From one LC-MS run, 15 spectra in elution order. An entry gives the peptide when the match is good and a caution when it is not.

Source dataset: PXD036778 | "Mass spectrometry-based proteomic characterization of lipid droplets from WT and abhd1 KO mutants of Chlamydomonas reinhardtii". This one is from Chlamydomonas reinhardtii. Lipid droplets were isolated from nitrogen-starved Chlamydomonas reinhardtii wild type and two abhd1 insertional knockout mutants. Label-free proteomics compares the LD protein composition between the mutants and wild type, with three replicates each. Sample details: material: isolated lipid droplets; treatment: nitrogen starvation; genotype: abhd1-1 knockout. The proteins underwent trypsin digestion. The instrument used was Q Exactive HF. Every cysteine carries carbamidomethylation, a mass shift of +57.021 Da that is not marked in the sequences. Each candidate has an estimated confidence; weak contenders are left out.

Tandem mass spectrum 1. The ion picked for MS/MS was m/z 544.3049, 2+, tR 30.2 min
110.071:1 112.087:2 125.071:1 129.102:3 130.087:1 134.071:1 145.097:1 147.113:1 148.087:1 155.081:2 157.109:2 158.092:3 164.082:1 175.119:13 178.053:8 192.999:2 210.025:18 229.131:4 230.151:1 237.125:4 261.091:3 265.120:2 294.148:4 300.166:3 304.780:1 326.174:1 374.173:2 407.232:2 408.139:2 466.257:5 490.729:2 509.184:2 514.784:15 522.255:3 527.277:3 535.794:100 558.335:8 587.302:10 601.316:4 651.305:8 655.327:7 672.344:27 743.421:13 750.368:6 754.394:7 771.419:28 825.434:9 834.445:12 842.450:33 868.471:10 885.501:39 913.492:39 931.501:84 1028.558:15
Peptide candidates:
1) RPM[+31.9898]LAAVAAR | 90%
Identified fragments: [(175.119, "y1"), (558.335, "y6"), (834.445, "y8"), (931.501, "y9"), (466.257, "y9 2+"), (601.316, "b5"), (672.344, "b6"), (771.419, "b7"), (842.450, "b8"), (913.492, "b9"), (157.109, "y1-H2O"), (158.092, "y1-NH3"), (229.131, "y2-NH3"), (300.166, "y3-NH3"), (655.327, "b6-NH3"), (754.394, "b7-NH3"), (825.434, "b8-NH3"), (743.421, "a7"), (885.501, "a9"), (535.794, "precursor-NH3 2+"), (261.091, "int(PM[+31.9898])"), (374.173, "int(PM[+31.9898]L)"), (112.087, "imm. R-NH3")]

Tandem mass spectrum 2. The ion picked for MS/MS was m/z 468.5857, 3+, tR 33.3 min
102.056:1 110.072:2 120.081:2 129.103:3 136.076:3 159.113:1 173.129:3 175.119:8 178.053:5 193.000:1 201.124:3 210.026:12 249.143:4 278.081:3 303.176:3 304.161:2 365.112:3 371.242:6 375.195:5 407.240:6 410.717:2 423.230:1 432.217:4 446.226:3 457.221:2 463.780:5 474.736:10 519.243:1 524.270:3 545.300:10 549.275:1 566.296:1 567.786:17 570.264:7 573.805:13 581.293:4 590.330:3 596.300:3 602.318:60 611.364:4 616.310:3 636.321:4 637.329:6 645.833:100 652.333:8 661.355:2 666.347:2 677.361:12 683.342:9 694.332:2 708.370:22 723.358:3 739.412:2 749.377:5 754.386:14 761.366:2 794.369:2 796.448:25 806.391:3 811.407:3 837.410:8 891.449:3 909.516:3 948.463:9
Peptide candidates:
1) LSGGM[+31.9898]LGGATRPVR | 90%
Identified fragments: [(175.119, "y1"), (371.242, "y3"), (407.240, "y8 2+"), (463.780, "y9 2+"), (545.300, "y10 2+"), (573.805, "y11 2+"), (602.318, "y12 2+"), (645.833, "y13 2+"), (201.124, "b2"), (611.364, "y5-NH3"), (796.448, "y8-NH3"), (173.129, "a2"), (278.081, "int(GGM[+31.9898])"), (365.112, "int(SGGM[+31.9898])")]

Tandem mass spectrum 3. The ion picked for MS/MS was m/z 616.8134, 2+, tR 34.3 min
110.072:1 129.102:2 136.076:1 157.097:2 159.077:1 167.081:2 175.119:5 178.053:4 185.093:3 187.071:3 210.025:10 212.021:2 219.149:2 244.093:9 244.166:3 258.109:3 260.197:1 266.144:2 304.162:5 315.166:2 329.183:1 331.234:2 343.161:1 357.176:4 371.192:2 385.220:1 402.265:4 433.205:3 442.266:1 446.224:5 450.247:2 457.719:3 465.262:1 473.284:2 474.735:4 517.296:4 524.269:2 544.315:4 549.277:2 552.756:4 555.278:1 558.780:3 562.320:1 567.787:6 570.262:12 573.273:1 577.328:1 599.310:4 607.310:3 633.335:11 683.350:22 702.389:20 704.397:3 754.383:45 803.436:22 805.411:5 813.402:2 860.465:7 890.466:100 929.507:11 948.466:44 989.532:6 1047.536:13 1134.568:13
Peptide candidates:
1) DAGVSTSAAAGGIR | 99%
Identified fragments: [(175.119, "y1"), (473.284, "y5"), (544.315, "y6"), (702.389, "y8"), (803.436, "y9"), (890.466, "y10"), (989.532, "y11"), (187.071, "b2"), (244.093, "b3"), (343.161, "b4"), (385.220, "y4-NH3"), (159.077, "a2"), (315.166, "a4")]

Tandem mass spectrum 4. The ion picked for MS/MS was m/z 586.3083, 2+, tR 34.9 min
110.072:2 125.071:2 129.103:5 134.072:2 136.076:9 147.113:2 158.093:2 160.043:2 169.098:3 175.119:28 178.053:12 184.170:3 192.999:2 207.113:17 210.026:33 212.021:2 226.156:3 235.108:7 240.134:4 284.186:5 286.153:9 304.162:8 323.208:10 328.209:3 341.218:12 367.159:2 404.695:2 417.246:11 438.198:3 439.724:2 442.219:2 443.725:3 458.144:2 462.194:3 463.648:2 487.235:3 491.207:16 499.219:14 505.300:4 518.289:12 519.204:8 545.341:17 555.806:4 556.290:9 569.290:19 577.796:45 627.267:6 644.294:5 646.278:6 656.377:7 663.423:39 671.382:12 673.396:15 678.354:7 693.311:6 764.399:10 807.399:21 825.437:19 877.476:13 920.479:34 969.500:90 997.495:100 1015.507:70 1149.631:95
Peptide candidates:
1) AYLEQKLER plus a sodium ion in place of a proton (+21.982 Da), site not determined | 90%
Identified fragments: [(175.119, "y1"), (304.162, "y2"), (417.246, "y3"), (545.341, "y4"), (673.396, "y5"), (235.108, "b2"), (499.219, "b4"), (997.495, "b8"), (158.093, "y1-NH3"), (286.153, "y2-H2O"), (656.377, "y5-NH3"), (807.399, "y6-NH3"), (920.479, "y7-NH3"), (207.113, "a2"), (969.500, "a8"), (577.796, "precursor-NH3 2+"), (136.076, "imm. Y")]

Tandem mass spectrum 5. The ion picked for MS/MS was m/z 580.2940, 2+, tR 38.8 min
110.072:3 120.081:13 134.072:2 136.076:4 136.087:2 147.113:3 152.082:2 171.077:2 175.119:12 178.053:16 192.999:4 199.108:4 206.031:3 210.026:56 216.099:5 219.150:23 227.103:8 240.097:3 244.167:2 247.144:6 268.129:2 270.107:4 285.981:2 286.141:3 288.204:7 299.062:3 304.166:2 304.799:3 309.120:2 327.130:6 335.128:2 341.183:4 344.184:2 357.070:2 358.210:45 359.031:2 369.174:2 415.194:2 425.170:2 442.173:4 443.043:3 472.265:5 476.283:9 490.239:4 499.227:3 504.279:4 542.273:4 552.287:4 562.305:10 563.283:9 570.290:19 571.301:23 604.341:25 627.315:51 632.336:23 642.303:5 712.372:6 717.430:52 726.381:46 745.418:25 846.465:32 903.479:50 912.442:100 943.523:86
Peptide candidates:
1) FVGEVGPDPNK isolated at M+1 | 99%
Identified fragments: [(147.113, "y1"), (358.210, "y3"), (570.290, "y5"), (627.315, "y6"), (726.381, "y7"), (912.442, "y9"), (247.144, "b2"), (304.166, "b3"), (341.183, "y3-NH3"), (415.194, "b4-H2O"), (219.150, "a2"), (268.129, "int(VGE-H2O)"), (270.107, "int(GPD)"), (286.141, "int(VGE)"), (327.130, "int(DPN)"), (120.081, "imm. F")]

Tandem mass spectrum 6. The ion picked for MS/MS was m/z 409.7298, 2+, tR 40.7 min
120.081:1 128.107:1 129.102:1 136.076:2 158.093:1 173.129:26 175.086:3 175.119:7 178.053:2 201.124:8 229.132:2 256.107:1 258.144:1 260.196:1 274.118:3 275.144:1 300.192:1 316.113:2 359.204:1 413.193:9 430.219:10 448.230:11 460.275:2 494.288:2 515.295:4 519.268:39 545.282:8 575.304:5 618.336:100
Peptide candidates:
1) SIVAW[+15.9949]AR | 75%
Identified fragments: [(175.119, "y1"), (448.230, "y3"), (519.268, "y4"), (618.336, "y5"), (201.124, "b2"), (300.192, "b3"), (158.093, "y1-NH3"), (229.132, "y2-NH3"), (430.219, "y3-H2O"), (173.129, "a2"), (274.118, "int(AW[+15.9949])")]

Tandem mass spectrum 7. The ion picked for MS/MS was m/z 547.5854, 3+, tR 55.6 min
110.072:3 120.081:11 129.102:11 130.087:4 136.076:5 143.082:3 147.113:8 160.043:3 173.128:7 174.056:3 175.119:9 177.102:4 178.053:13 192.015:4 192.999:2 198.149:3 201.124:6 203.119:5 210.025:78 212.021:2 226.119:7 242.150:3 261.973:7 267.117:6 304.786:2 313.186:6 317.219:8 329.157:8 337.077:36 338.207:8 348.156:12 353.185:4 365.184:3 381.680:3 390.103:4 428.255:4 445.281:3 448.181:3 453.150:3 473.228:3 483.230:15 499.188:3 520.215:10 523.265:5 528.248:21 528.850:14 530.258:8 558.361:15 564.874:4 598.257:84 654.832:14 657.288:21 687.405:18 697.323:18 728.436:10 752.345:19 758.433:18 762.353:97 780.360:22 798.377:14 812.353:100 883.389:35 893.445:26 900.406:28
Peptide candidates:
1) M[+15.9949]FGFNKDKEYW[+31.9898]K | 40%
Identified fragments: [(147.113, "y1"), (365.184, "y2"), (528.248, "y3"), (657.288, "y4"), (900.406, "y6"), (129.102, "y1-H2O"), (130.087, "y1-NH3"), (348.156, "y2-NH3"), (883.389, "y6-NH3"), (267.117, "a2"), (120.081, "imm. F"), (136.076, "imm. Y")]

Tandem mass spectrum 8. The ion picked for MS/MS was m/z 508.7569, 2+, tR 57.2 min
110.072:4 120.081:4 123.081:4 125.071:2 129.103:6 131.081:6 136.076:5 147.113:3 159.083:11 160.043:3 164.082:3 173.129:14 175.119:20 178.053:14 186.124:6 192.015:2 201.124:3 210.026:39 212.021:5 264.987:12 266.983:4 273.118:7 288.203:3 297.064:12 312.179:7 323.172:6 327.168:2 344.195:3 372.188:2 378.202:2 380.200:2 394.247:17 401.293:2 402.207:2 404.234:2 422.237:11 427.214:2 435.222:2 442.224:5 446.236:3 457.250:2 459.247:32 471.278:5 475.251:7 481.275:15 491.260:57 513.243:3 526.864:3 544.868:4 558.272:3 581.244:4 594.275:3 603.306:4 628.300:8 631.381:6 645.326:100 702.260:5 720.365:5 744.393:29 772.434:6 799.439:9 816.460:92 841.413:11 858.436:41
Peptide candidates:
1) SANVWFHR | 99%
Identified fragments: [(175.119, "y1"), (312.179, "y2"), (459.247, "y3"), (645.326, "y4"), (744.393, "y5"), (858.436, "y6"), (273.118, "b3"), (372.188, "b4"), (558.272, "b5"), (442.224, "y3-NH3"), (628.300, "y4-NH3"), (841.413, "y6-NH3"), (131.081, "a2"), (344.195, "a4"), (110.072, "imm. H"), (120.081, "imm. F")]

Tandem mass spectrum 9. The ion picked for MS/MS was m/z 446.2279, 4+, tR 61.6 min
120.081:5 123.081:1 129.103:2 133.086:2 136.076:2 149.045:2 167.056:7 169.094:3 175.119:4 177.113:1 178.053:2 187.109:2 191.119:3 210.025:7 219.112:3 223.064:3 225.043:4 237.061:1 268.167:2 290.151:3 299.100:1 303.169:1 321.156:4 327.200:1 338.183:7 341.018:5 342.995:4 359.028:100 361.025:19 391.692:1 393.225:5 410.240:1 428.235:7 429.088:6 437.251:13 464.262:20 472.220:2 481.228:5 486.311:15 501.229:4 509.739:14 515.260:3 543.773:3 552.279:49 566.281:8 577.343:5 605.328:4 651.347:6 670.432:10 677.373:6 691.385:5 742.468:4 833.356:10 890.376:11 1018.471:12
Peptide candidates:
1) KGGGDRQFN[+0.9840]GLVDVYR | 85%
Identified fragments: [(175.119, "y1"), (338.183, "y2"), (437.251, "y3"), (552.279, "y4"), (651.347, "y5"), (481.228, "b9 2+"), (321.156, "b9 3+"), (1018.471, "b10"), (509.739, "b10 2+"), (566.281, "b11 2+"), (472.220, "b9-H2O 2+"), (501.229, "b10-NH3 2+"), (120.081, "imm. F"), (136.076, "imm. Y")]

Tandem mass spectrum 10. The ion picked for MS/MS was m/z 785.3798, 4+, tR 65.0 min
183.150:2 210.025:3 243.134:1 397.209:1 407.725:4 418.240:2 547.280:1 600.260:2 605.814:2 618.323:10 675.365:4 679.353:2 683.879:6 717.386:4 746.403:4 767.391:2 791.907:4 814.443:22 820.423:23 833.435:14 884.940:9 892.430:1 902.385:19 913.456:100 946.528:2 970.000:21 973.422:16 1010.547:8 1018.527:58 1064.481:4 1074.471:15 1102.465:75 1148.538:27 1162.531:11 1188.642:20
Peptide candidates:
1) GVEERSEDAEPIGEGSEAREPVPVAESVGR isolated at M+1 | 99%
Identified fragments: [(418.240, "y4"), (547.280, "y5"), (618.323, "y6"), (717.386, "y7"), (814.443, "y8"), (407.725, "y8 2+"), (1010.547, "y10"), (683.879, "y13 2+"), (791.907, "y15 2+"), (820.423, "y16 2+"), (884.940, "y17 2+"), (913.456, "y18 2+"), (970.000, "y19 2+"), (1018.527, "y20 2+"), (679.353, "y20 3+"), (902.385, "b8"), (973.422, "b9"), (1102.465, "b10"), (600.260, "b11 2+"), (1064.481, "b20 2+"), (1162.531, "b22 2+"), (675.365, "y13-NH3 2+"), (1074.471, "a10"), (397.209, "int(EPIG)")]

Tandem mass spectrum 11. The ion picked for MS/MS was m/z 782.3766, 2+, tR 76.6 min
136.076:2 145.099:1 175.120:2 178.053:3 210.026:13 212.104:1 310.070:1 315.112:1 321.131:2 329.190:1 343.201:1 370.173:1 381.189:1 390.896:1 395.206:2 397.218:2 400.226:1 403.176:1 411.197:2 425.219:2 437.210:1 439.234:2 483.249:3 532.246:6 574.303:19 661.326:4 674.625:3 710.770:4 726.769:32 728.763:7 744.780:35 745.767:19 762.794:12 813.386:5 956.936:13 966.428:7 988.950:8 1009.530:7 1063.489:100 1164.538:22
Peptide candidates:
1) SALGATPSW[+31.9898]SPGCIK | 40%
Identified fragments: [(574.303, "y5"), (661.326, "y6"), (966.428, "y8"), (1063.489, "y9"), (532.246, "y9 2+"), (1164.538, "y10"), (400.226, "b5"), (483.249, "b6-H2O"), (315.112, "int(PGC)"), (343.201, "int(LGAT)")]

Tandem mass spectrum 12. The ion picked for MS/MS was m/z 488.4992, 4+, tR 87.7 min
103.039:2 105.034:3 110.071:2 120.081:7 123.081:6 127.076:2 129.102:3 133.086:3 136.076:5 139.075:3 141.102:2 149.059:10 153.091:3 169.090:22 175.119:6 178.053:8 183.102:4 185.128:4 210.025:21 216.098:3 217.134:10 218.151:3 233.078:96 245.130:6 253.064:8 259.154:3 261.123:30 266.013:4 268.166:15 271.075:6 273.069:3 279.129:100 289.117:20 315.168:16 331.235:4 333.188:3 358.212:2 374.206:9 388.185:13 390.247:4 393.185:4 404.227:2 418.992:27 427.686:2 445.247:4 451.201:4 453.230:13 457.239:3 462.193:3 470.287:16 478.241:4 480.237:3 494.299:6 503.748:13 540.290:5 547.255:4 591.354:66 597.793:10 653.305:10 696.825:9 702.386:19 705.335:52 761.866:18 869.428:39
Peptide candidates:
1) LAPFLSQTSHNFW[+31.9898]SKR | 85%
Identified fragments: [(175.119, "y1"), (390.247, "y3"), (869.428, "y6"), (503.748, "y7 2+"), (547.255, "y8 2+"), (597.793, "y9 2+"), (705.335, "y11 2+"), (761.866, "y12 2+"), (185.128, "b2"), (653.305, "y10-NH3 2+"), (696.825, "y11-NH3 2+"), (358.212, "int(PFL)"), (445.247, "int(PFLS)"), (110.071, "imm. H"), (120.081, "imm. F")]

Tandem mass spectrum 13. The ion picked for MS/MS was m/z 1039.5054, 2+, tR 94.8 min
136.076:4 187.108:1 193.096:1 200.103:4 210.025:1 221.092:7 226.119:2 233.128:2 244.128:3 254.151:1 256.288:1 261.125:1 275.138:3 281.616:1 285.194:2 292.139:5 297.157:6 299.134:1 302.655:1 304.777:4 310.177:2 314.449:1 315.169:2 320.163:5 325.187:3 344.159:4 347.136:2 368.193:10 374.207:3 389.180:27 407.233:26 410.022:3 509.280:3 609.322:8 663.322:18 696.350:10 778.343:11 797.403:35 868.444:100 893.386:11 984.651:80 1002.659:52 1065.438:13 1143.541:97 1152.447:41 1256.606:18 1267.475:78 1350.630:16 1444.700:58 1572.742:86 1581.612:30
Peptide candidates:
1) YGVSVGASTLGW[+31.9898]ATSTTPYK | 90%
Identified fragments: [(310.177, "y2"), (407.233, "y3"), (609.322, "y5"), (696.350, "y6"), (797.403, "y7"), (868.444, "y8"), (1143.541, "y10"), (1256.606, "y11"), (1444.700, "y13"), (1572.742, "y15"), (221.092, "b2"), (320.163, "b3"), (389.180, "b4-H2O"), (193.096, "a2"), (187.108, "int(VS)"), (226.119, "int(GVS-H2O)"), (233.128, "int(PY-CO)"), (244.128, "int(GVS)"), (261.125, "int(PY)"), (315.169, "int(SVGA)"), (347.136, "int(GW[+31.9898]A)"), (136.076, "imm. Y")]

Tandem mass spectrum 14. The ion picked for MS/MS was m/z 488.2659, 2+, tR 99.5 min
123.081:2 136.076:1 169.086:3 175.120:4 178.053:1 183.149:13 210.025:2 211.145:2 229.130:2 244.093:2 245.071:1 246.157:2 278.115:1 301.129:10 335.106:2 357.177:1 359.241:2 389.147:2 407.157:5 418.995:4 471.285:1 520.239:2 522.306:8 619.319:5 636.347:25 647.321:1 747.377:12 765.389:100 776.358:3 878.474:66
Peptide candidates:
1) PIENYIAR | 99%
Identified fragments: [(175.120, "y1"), (246.157, "y2"), (359.241, "y3"), (522.306, "y4"), (636.347, "y5"), (765.389, "y6"), (878.474, "y7"), (211.145, "b2"), (229.130, "y2-NH3"), (619.319, "y5-NH3"), (747.377, "y6-H2O"), (183.149, "a2"), (244.093, "int(EN)"), (278.115, "int(NY)"), (357.177, "int(IEN)"), (389.147, "int(ENY-H2O)"), (407.157, "int(ENY)"), (520.239, "int(IENY)"), (136.076, "imm. Y")]

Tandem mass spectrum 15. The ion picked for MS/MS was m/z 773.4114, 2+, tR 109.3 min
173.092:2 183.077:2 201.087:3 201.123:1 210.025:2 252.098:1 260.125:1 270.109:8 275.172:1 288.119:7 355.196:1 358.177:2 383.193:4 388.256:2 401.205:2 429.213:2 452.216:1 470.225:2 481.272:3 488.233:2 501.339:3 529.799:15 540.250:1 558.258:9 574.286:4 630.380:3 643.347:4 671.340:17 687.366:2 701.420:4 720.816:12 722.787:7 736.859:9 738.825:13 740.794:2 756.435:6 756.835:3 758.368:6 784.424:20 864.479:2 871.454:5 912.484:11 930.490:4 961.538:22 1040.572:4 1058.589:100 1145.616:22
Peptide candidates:
1) [+42.0106]-SASLSPPYAELIQK | 85%
Identified fragments: [(275.172, "y2"), (388.256, "y3"), (501.339, "y4"), (630.380, "y5"), (701.420, "y6"), (864.479, "y7"), (961.538, "y8"), (481.272, "y8 2+"), (1058.589, "y9"), (529.799, "y9 2+"), (1145.616, "y10"), (201.087, "b2"), (288.119, "b3"), (401.205, "b4"), (488.233, "b5"), (1040.572, "y9-H2O"), (183.077, "b2-H2O"), (270.109, "b3-H2O"), (383.193, "b4-H2O"), (470.225, "b5-H2O"), (173.092, "a2"), (260.125, "a3"), (201.123, "int(SL)"), (358.177, "int(PPY)"), (429.213, "int(PPYA)"), (558.258, "int(PPYAE)"), (574.286, "int(PYAEL)"), (671.340, "int(PPYAEL)")]